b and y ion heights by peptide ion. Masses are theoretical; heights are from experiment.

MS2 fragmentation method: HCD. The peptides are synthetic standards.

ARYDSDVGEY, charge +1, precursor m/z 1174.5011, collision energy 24
228.15 6 b2
391.21 3 b3
506.24 55 b4
593.27 4 b5
708.29 100 b6
807.36 9 b7
864.38 2 b8
947.36 1 y8
993.43 31 b9

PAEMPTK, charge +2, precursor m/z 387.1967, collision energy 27
147.11 62 y1
169.10 27 b2
248.16 10 y2
298.14 27 b3
345.21 62 y3
429.18 23 b4
476.25 26 y4
605.30 36 y5
676.33 100 y6

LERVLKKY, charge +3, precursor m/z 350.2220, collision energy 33
182.08 49 y1
200.12 7 b3²⁺
243.13 7 b2
310.18 74 y2
399.24 44 b3
403.77 19 y6²⁺
434.29 5 b7²⁺
438.27 23 y3
468.29 100 y7²⁺
498.30 72 b4
551.36 5 y4
611.39 12 b5
739.48 23 b6

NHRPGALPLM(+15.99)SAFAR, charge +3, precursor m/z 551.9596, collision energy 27
175.12 4 y1
252.11 5 b2
317.16 6 b6²⁺
373.71 23 b7²⁺
393.22 3 y3
408.21 6 b3
422.23 13 b8²⁺
454.74 46 y8²⁺
464.26 5 y4
478.77 11 b9²⁺
511.28 4 y9²⁺
551.29 36 y5
552.29 100 b10²⁺
623.83 5 y12²⁺
633.32 8 b6
698.33 21 y6
701.88 11 y13²⁺
746.41 39 b7
811.41 7 y7
908.47 17 y8
956.54 3 b9

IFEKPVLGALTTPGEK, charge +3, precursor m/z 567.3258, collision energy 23
147.11 1 y1
261.16 24 b2
316.67 4 y6²⁺
357.71 2 b6²⁺
373.21 20 y7²⁺
390.20 4 b3
408.73 2 y8²⁺
414.25 9 b7²⁺
430.23 23 y4
437.24 6 y9²⁺
442.77 9 b8²⁺
478.28 46 b9²⁺
493.78 4 y10²⁺
531.28 29 y5
534.83 20 b10²⁺
585.35 11 b11²⁺
591.84 5 y12²⁺
632.33 100 y6
655.89 6 y13²⁺
714.42 14 b6
720.41 58 y14²⁺
745.41 31 y7
793.94 43 y15²⁺
816.45 7 y8
827.50 16 b7
873.47 22 y9
884.52 12 b8
955.56 42 b9
986.55 1 y10
1068.65 3 b10
1182.67 3 y12

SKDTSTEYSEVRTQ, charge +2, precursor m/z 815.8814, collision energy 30
147.08 5 y1
216.13 69 b2
248.12 13 y2
331.16 58 b3
404.23 27 y3
432.21 22 b4
503.29 49 y4
519.24 15 b5
620.29 10 b6
632.34 22 y5
692.32 8 b12²⁺
719.37 66 y6
742.85 13 b13²⁺
749.33 23 b7
772.37 17 y13²⁺
882.43 100 y7
912.39 12 b8
999.43 6 b9
1011.47 59 y8
1112.52 77 y9
1128.47 10 b10
1199.55 72 y10
1227.54 8 b11
1300.60 61 y11
1415.63 96 y12

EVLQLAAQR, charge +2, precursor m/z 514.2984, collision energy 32
175.12 17 y1
229.12 31 b2
303.18 7 y2
342.20 5 b3
374.21 25 y3
400.24 1 y7²⁺
445.25 71 y4
470.26 4 b4
558.34 100 y5
583.34 1 b5
686.39 70 y6
799.48 66 y7

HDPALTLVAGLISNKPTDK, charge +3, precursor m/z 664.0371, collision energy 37
147.11 49 y1
253.09 100 b2
262.14 15 y2
421.18 16 b4
424.24 21 b8²⁺
460.24 71 y4
534.27 24 b5
536.80 12 y10²⁺
588.34 21 y5
635.31 44 b6
702.38 25 y6
748.40 69 b7
789.41 74 y7
847.47 23 b8
902.49 31 y8
975.53 39 b10
1072.60 43 y10
1143.64 23 y11
1242.71 15 y12

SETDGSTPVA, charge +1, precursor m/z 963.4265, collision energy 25
189.12 3 y2
217.08 4 b2
286.18 100 y3
318.13 6 b3
387.22 52 y4
433.16 6 b4
474.26 3 y5
490.18 18 b5
531.28 4 y6
577.21 16 b6
646.30 5 y7
678.26 86 b7
747.35 10 y8
775.31 4 b8
874.38 39 b9

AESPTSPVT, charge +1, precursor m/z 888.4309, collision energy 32
201.09 13 b2
219.13 10 y2
288.12 22 b3
316.19 100 y3
403.22 38 y4
486.22 7 b5
573.25 19 b6
601.32 41 y6
688.35 15 y7
769.37 4 b8

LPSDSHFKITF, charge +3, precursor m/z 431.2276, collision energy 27
166.09 36 y1
211.14 2 b2
267.13 31 y2
380.22 2 y3
396.72 2 y6²⁺
413.20 1 b4
440.24 9 y7²⁺
456.73 12 b8²⁺
497.75 3 y8²⁺
541.27 28 y9²⁺
589.80 100 y10²⁺
655.38 7 y5
792.44 3 y6
879.47 2 y7
912.46 8 b8
994.50 2 y8
1081.53 3 y9

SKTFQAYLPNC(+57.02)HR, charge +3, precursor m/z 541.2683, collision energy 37
175.12 25 y1
216.13 9 b2
293.63 1 y4²⁺
296.66 2 b5²⁺
312.18 6 y2
317.18 2 b3
332.18 1 b6²⁺
342.16 23 y5²⁺
398.70 1 y6²⁺
464.25 2 b4
472.21 9 y3
586.25 21 y4
592.31 6 b5
663.35 16 b6
683.30 100 y5
796.39 12 y6
826.41 7 b7
959.45 6 y7
1030.49 5 y8

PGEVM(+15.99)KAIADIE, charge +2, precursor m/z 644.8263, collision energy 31
148.06 26 y1
155.08 12 b2
261.14 30 y2
284.12 17 b3
365.18 9 b7²⁺
376.17 3 y3
383.19 15 b4
421.73 9 b8²⁺
447.21 5 y4
457.24 9 b9²⁺
514.76 100 b10²⁺
530.23 16 b5
571.30 16 b11²⁺
658.32 12 b6
729.36 17 b7
759.42 6 y7
842.44 20 b8
906.46 3 y8
913.48 14 b9
1005.53 5 y9
1028.51 40 b10
1134.57 2 y10
1141.59 5 b11
1191.59 4 y11